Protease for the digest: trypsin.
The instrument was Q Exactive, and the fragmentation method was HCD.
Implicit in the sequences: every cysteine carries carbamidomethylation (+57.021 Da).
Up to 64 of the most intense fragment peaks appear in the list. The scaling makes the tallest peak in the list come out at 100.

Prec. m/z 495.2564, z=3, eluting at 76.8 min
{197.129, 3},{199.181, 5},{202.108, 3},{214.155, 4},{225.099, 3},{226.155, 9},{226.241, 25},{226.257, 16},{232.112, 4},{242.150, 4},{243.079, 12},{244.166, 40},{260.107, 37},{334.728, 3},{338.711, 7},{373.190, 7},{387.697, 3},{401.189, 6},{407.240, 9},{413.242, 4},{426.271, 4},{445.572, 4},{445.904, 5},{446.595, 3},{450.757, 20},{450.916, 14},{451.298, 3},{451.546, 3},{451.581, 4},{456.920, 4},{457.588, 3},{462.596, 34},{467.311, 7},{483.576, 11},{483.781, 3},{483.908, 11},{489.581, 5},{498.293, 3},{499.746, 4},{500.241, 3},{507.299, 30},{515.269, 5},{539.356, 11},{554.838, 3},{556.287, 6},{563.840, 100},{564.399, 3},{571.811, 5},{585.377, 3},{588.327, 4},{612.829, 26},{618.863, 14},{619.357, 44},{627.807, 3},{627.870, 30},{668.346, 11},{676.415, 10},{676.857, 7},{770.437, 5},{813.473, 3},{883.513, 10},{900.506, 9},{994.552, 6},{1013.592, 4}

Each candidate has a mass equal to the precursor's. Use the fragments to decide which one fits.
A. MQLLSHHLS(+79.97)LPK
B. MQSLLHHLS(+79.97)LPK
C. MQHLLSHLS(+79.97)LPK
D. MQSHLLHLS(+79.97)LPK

Option A.

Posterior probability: 0.99
Assigned peaks: 214.16 is QL-CO internal | 225.10 is SH internal | 226.16 is y2-H2O | 232.11 is a2 | 242.15 is QL internal | 243.08 is b2-NH3 | 244.17 is y2 | 260.11 is b2 | 338.71 is y6-H3PO4^2+ | 373.19 is b3 | 387.70 is y6^2+ | 407.24 is y7-H3PO4^2+ | 426.27 is y4-H3PO4 | 450.76 is y8-H3PO4^2+ | 462.60 is precursor-H3PO4^3+ | 489.58 is precursor-NH3^3+ | 499.75 is y8^2+ | 507.30 is y9-H3PO4^2+ | 515.27 is b9-H3PO4^2+ | 539.36 is y5-H3PO4 | 556.29 is y9^2+ | 563.84 is y10-H3PO4^2+ | 571.81 is b10-H3PO4^2+ | 612.83 is y10^2+ | 627.87 is y11-H3PO4^2+ | 668.35 is y11-NH3^2+ | 676.42 is y6-H3PO4 | 676.86 is y11^2+ | 813.47 is y7-H3PO4 | 900.51 is y8-H3PO4 | 1013.59 is y9-H3PO4